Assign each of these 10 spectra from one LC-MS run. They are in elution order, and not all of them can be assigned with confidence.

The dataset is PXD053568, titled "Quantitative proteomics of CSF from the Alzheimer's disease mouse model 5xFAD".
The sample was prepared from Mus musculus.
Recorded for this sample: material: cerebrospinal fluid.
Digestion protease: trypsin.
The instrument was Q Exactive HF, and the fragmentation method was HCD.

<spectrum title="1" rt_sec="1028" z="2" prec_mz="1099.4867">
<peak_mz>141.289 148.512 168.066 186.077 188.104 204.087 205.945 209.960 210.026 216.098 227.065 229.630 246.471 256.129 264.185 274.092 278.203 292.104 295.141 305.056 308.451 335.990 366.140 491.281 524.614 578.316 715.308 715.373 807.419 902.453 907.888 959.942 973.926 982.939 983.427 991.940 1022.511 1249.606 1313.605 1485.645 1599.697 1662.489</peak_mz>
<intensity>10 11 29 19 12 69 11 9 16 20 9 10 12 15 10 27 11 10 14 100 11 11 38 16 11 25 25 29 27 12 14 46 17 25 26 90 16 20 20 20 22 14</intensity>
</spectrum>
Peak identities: 188.104: a2 | 216.098: b2 | 256.129: int. PAS | 295.141: b3-H2O | 491.281: y5 | 578.316: y6 | 807.419: y8 | 907.888: y19++ | 959.942: y21-CH4SO++ | 982.939: y21-H2O++ | 983.427: y21-NH3++ | 991.940: y21++ | 1022.511: y10 | 1249.606: y13-CH4SO | 1313.605: y13 | 1485.645: y15 | 1599.697: y16
Candidate peptides:
- NTPASGANGDGSM(ox)SQTQSGSTVK, probability 90%
Share of listed intensity explained: 45% | Bond coverage: 9 of 22

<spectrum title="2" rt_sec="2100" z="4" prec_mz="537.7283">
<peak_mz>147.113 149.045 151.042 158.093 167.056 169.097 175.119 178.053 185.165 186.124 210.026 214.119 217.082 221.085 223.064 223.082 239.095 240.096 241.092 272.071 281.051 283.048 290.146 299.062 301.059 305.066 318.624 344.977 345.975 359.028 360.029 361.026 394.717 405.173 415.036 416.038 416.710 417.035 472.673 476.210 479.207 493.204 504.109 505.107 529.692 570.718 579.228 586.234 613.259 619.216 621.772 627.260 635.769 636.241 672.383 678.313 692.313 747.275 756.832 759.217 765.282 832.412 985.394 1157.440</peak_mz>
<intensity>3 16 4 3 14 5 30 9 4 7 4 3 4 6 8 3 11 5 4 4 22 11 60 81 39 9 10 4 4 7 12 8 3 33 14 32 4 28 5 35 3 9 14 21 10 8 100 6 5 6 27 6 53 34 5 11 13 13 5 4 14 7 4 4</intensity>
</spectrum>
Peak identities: 158.093: y1-NH3 | 175.119: y1 | 186.124: a2 | 214.119: b2 | 290.146: y2 | 318.624: y5++ | 405.173: y3 | 476.210: y4 | 493.204: b7++ | 570.718: b9-NH3++ | 579.228: b9++ | 619.216: y5-NH3 | 627.260: b10-NH3++ | 635.769: b10++ | 636.241: y5 | 692.313: b11++ | 747.275: y6-H2O | 756.832: b12++ | 765.282: y6 | 985.394: b7 | 1157.440: b9
Candidate peptides:
- VNK(cam)EC(cam)C(cam)HGDLLEC(cam)ADDR, probability 30%
- VNKEC(cam)C(cam)H(cam)GDLLEC(cam)ADDR, probability 25%
- (cam)-VNKEC(cam)C(cam)HGDLLEC(cam)ADDR, probability 10%
- VNKE(cam)C(cam)C(cam)HGDLLEC(cam)ADDR, probability 5%
These differ only in where the modification sits.

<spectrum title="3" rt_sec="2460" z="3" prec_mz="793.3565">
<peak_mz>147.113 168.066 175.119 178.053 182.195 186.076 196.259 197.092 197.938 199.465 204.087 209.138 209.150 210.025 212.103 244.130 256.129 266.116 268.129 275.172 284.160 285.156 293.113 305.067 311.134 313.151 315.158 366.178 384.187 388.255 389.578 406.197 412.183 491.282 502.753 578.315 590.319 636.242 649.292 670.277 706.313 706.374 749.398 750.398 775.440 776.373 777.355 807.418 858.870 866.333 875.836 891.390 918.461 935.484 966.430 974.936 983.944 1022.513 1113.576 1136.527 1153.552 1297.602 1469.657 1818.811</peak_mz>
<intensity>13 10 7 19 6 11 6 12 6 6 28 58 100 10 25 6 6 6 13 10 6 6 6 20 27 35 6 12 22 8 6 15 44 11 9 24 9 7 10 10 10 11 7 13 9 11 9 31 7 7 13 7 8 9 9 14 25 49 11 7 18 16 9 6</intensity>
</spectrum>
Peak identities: 147.113: y1 | 197.092: b2 | 256.129: int. PAS | 311.134: b3 | 313.151: int. PNT | 384.187: a4 | 412.183: b4 | 491.282: y5 | 502.753: y10-H2O++ | 578.315: y6 | 649.292: b7-H2O | 706.313: b8-H2O | 706.374: y7 | 777.355: b9-H2O | 807.418: y8 | 891.390: b10-H2O | 918.461: y9-NH3 | 935.484: y9 | 966.430: b11 | 974.936: y21-H2O++ | 983.944: y21++ | 1022.513: y10 | 1136.527: y11-NH3 | 1153.552: y11 | 1297.602: y13 | 1469.657: y15
Candidate peptides:
- (fo)-APNTPASGANGDGSMSQTQSGSTVK, probability 85%
Share of listed intensity explained: 46% | Bond coverage: 14 of 24

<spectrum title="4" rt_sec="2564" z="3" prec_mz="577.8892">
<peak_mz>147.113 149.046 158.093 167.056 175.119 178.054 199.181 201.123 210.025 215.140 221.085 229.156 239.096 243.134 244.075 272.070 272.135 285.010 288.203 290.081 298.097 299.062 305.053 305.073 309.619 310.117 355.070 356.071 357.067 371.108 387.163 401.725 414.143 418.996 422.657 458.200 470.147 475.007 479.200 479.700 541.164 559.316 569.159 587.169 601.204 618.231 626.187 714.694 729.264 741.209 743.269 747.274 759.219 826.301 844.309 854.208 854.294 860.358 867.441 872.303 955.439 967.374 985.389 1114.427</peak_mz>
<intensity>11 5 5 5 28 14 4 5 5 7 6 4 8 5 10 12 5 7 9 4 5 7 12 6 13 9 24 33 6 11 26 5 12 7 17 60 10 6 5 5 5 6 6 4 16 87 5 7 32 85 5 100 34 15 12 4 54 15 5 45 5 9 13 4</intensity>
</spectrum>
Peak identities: 158.093: y1-NH3 | 175.119: y1 | 215.140: int. LE-CO | 243.134: int. LE | 272.070: b2-H2O | 272.135: y2 | 290.081: b2 | 298.097: int. C(cam)H | 309.619: y5++ | 310.117: int. HGD | 371.108: b6-H2O++ | 387.163: y3 | 458.200: y4 | 470.147: int. C(cam)HGD | 569.159: b4-H2O | 587.169: b4 | 601.204: y5-NH3 | 618.231: y5 | 626.187: b5-H2O | 729.264: y6-H2O | 741.209: b6-H2O | 747.274: y6 | 759.219: b6 | 844.309: a7 | 854.294: b7-H2O | 860.358: y7 | 872.303: b7 | 955.439: y8-H2O | 967.374: b8-H2O | 985.389: b8 | 1114.427: b9
Candidate peptides:
- EC(cam)C(cam)HGDLLEC(cam)ADD(-h2o)R, probability 75%
- EC(cam)C(cam)HGDLLEC(cam)AD(-h2o)DR, probability 10%
These differ only in where the modification sits.

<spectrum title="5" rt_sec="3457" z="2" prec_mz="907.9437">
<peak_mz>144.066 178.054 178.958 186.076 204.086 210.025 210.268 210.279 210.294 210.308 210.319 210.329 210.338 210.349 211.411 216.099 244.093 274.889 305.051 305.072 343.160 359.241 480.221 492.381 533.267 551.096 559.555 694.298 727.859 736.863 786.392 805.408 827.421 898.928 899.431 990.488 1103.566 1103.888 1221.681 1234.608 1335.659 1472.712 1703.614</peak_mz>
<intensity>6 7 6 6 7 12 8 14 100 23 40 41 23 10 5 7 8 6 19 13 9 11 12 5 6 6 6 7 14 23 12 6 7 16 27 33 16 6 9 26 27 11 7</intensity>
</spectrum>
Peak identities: 216.099: a2 | 244.093: b2 | 343.160: b3 | 359.241: y3 | 480.221: b4 | 694.298: b6-H2O | 727.859: y13-H2O++ | 736.863: y13++ | 786.392: y14++ | 805.408: y7 | 898.928: parent-H2O++ | 899.431: parent-NH3++ | 990.488: y9 | 1103.566: y10 | 1234.608: y11 | 1335.659: y12 | 1472.712: y13
Candidate peptides:
- NEVHTMLGQSTEEIRA, probability 99%
Share of listed intensity explained: 40% | Bond coverage: 8 of 15

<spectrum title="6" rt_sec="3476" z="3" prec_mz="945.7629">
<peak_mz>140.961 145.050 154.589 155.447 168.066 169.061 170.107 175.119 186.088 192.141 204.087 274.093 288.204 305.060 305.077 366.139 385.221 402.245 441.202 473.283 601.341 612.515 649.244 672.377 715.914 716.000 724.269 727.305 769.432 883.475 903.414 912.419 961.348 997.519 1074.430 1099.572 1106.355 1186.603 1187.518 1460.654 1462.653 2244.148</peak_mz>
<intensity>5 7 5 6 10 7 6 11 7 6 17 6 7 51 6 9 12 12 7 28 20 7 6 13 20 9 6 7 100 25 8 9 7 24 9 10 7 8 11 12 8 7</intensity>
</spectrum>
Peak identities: 175.119: y1 | 186.088: int. AN | 288.204: y2 | 385.221: y7++ | 402.245: y3 | 473.283: y4 | 601.341: y5 | 672.377: y6 | 769.432: y7 | 883.475: y8 | 997.519: y9 | 1460.654: y13
Candidate peptides:
- QC(cam)EKC(cam)QEILSVDC(cam)STNNPAQANLR, probability 90%
Share of listed intensity explained: 49% | Bond coverage: 10 of 23

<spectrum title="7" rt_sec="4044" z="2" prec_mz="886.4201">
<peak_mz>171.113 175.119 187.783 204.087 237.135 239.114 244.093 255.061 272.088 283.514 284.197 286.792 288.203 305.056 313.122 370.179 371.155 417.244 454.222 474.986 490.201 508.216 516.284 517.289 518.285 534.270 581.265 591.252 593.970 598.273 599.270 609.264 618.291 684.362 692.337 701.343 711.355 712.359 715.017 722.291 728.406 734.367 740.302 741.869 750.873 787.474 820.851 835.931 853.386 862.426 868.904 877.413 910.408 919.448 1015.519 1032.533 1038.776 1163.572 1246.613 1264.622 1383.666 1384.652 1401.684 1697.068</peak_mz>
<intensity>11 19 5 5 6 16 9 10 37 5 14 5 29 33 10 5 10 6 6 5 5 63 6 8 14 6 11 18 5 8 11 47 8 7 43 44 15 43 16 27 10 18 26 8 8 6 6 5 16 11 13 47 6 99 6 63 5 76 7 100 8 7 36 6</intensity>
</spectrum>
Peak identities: 171.113: int. LG | 175.119: y1 | 237.135: int. VH | 239.114: int. HT | 244.093: a2 | 255.061: b2-NH3 | 272.088: b2 | 288.203: y2 | 371.155: b3 | 417.244: y3 | 490.201: b4-H2O | 508.216: b4 | 581.265: a5 | 591.252: b5-H2O | 609.264: b5 | 692.337: y12-H2O++ | 701.343: y12++ | 722.291: b6-H2O | 734.367: y6 | 740.302: b6 | 741.869: y13-H2O++ | 750.873: y13++ | 853.386: b7 | 862.426: y7 | 877.413: parent-H2O++ | 910.408: b8 | 919.448: y8 | 1032.533: y9 | 1163.572: y10 | 1246.613: y11-H2O | 1264.622: y11 | 1383.666: y12-H2O | 1384.652: y12-NH3 | 1401.684: y12
Candidate peptides:
- (fo)-NEVHTMLGQSTEEIR, probability 85%
Share of listed intensity explained: 76% | Bond coverage: 11 of 14

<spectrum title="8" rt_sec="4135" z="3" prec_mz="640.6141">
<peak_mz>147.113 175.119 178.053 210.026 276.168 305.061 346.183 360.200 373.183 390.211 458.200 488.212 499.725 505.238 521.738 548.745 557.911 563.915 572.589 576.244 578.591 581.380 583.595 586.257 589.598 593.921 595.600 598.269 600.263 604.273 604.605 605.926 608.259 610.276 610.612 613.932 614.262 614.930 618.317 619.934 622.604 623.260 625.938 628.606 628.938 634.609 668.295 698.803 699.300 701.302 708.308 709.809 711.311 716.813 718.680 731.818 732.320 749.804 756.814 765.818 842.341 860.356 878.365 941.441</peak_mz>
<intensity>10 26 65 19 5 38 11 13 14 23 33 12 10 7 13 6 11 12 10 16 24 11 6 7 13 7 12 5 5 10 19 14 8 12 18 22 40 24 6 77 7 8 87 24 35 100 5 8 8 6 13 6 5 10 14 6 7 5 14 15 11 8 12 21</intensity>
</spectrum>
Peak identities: none
Candidate peptides: unknown

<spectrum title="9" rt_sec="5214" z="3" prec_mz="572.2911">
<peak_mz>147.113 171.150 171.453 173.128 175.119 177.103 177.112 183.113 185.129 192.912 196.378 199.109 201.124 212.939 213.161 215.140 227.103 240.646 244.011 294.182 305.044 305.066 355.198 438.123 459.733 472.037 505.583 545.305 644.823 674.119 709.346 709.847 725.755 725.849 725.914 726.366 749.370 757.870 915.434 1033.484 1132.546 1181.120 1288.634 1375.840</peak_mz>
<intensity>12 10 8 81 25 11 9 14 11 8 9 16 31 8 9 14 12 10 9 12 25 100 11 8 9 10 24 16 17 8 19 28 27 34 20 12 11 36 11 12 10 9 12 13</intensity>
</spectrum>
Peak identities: 147.113: y1 | 173.128: a2 | 183.113: b2-H2O | 201.124: b2 | 505.583: y14+++ | 644.823: y12++ | 709.346: y13++ | 709.847: y13++ isotope | 726.366: y6 | 757.870: y14++ | 1033.484: y9 | 1132.546: y10 | 1288.634: y12
Candidate peptides:
- SLPEGVVDGIEVYSTK plus a sodium ion in place of a proton (+21.982 Da), site not determined, probability 40%

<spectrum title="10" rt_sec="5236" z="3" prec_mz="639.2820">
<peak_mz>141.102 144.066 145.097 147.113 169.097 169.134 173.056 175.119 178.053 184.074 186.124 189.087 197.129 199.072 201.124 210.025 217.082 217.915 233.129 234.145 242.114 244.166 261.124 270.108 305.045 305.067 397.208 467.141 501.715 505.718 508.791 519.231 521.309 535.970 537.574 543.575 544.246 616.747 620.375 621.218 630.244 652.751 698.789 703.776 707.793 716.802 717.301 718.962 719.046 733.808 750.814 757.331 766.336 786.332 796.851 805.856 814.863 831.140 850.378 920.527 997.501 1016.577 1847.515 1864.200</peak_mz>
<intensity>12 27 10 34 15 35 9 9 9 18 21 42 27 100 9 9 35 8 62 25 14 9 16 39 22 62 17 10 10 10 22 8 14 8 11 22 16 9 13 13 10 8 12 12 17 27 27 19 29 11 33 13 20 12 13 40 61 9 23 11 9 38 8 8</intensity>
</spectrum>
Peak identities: 147.113: y1 | 189.087: a2 | 199.072: b2-H2O | 217.082: b2 | 234.145: y2 | 270.108: b3-H2O | 397.208: y3 | 543.575: y14+++ | 707.793: y12-H2O++ | 716.802: y12++ | 717.301: y12++ isotope | 757.331: y13-H2O++ | 766.336: y13++ | 805.856: y14-H2O++ | 814.863: y14++ | 850.378: y15++
Candidate peptides:
- DTAPVLDSDGSYFIYSK, carrying a calcium ion in place of two protons (+37.947 Da) at an undetermined site, probability 40%